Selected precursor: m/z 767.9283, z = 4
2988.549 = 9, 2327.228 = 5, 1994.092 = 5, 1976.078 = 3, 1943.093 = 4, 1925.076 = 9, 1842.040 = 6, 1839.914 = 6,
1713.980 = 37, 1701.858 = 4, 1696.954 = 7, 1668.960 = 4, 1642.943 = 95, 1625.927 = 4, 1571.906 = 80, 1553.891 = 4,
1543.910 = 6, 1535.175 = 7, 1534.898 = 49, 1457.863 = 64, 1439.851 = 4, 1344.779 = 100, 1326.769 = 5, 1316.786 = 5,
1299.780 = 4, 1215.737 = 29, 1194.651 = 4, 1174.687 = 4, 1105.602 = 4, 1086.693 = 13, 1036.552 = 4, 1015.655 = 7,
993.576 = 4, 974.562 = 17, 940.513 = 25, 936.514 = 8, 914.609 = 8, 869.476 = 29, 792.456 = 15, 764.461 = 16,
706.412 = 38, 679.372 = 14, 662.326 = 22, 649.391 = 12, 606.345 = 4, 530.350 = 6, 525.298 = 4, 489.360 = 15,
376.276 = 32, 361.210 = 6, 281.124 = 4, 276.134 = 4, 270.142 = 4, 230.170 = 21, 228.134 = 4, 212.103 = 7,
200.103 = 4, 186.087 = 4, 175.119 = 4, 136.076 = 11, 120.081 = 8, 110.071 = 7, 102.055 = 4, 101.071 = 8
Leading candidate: [+229.1629]-DK[+229.1629]VLTAEELNAAQTSVAYGC[+57.0215]IK[+229.1629] - confident, 99%
Theoretical neutral mass: 3067.6832 Da; Mass error: +0.3 ppm; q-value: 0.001; Protein's organism: Homo sapiens; Order taken from the database: D1-L4, S15-V16
Fragment annotation: 1344.779 = b8+; 1642.943 = b11+; 1571.906 = b10+; 1457.863 = b9+; 706.412 = y4+; 1713.980 = b12+; 376.276 = y1+; 1215.737 = b7+; 869.476 = y5+; 940.513 = y6+; 230.170 = tag ion; 489.360 = y2+; 1086.693 = b6+; 649.391 = y3+; 136.076 = immonium Y; 1925.076 = b14-H2O+; 101.071 = immonium Q; 914.609 = b4+; 1015.655 = b5+; 1696.954 = b12-NH3+; 1842.040 = b13+; 1543.910 = a10+; 1326.769 = b8-H2O+; 1316.786 = a8+; 1553.891 = b10-H2O+; 200.103 = AQ internal; 228.134 = LN internal; 186.087 = NA internal; 102.055 = immonium E; 1625.927 = b11-NH3+; 1439.851 = b9-H2O+; 1943.093 = b14+

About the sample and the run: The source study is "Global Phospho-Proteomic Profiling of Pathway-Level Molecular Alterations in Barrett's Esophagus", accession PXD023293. Source organism: Homo sapiens. Experimental condition: material: esophageal biopsy; multiplexed: Barrett's esophagus, paired adjacent normal and non-Barrett's control biopsies. The digestion used trypsin. Acquisition was done on Q Exactive HF-X. Where isotope peaks gave a fragment's charge, it was converted to its singly charged m/z.